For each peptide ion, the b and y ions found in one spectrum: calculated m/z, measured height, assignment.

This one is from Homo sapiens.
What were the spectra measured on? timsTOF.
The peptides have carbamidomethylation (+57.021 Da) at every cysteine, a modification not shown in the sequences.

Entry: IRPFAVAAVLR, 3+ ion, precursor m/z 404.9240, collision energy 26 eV
(270.192,135) <b2>
(288.203,133) <y2>
(342.713,104) <b6^2>
(367.245,135) <b3>
(378.232,144) <b7^2>
(387.271,299) <y3>
(458.309,518) <y4>
(514.314,135) <b4>
(529.346,1000) <y5>
(550.340,162) <y10^2>
(585.351,802) <b5>
(628.414,236) <y6>
(684.419,200) <b6>
(699.451,56) <y7>
(755.456,234) <b7>
(826.493,47) <b8>
(925.562,86) <b9>

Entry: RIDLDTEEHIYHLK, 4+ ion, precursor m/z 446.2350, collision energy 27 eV
(260.197,745) <y2>
(385.219,1000) <b3>
(397.256,667) <y3>
(405.735,873) <y6^2>
(498.303,468) <b4>
(534.777,567) <y8^2>
(560.319,305) <y4>
(585.301,546) <y9^2>
(613.330,447) <b5>
(642.815,702) <y10^2>
(673.403,362) <y5>
(699.357,489) <y11^2>
(810.462,177) <y6>
(813.412,709) <y13^2>
(939.505,532) <y7>
(972.463,560) <b8>

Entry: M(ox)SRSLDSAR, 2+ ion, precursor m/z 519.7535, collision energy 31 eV
(246.156,602) <y2>
(448.215,834) <y4>
(478.208,489) <b4>
(561.299,323) <y5>
(648.331,1000) <y6>
(804.432,812) <y7>
(891.464,542) <y8>

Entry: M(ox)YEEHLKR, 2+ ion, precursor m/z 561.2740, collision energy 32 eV
(303.214,171) <y2>
(416.298,361) <y3>
(440.149,165) <b3>
(553.357,1000) <y4>
(569.191,335) <b4>
(682.399,406) <y5>
(706.250,329) <b5>
(811.442,303) <y6>
(819.334,148) <b6>
(974.505,171) <y7>

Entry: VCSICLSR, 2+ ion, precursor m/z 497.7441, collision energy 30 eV
(260.106,1000) <b2>
(535.266,528) <y4>
(648.350,667) <y5>
(735.382,556) <y6>
(895.412,852) <y7>

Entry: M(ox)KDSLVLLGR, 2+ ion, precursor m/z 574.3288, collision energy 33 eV
(276.138,795) <b2>
(391.165,492) <b3>
(458.309,926) <y4>
(557.377,1000) <y5>
(591.281,402) <b5>
(670.461,623) <y6>
(757.493,664) <y7>
(803.433,418) <b7>
(872.520,942) <y8>
(1000.615,90) <y9>